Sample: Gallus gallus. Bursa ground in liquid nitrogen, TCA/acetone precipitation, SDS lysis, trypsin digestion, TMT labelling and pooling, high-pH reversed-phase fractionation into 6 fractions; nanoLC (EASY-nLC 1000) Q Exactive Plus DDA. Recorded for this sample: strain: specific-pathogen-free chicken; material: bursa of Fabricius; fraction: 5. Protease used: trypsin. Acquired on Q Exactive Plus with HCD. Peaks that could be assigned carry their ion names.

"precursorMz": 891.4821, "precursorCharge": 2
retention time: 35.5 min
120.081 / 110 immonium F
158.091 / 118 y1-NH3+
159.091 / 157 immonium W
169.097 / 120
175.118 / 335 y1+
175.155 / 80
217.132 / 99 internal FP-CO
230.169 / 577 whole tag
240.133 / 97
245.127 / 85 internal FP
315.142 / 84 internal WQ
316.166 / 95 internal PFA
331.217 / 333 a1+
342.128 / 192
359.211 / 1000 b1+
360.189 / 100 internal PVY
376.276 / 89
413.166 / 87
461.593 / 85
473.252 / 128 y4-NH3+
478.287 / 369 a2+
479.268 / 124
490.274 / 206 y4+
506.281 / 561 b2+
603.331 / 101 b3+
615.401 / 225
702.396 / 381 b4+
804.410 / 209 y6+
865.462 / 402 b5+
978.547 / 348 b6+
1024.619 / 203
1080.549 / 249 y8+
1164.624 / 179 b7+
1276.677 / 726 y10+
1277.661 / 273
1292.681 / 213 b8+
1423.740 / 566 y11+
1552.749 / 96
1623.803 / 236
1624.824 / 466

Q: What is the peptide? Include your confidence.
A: (+229.16)-EFPVYLWQPFAR, high, 99%

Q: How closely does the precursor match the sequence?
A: With a calculated m/z of 891.4825, the error comes to -0.4 ppm.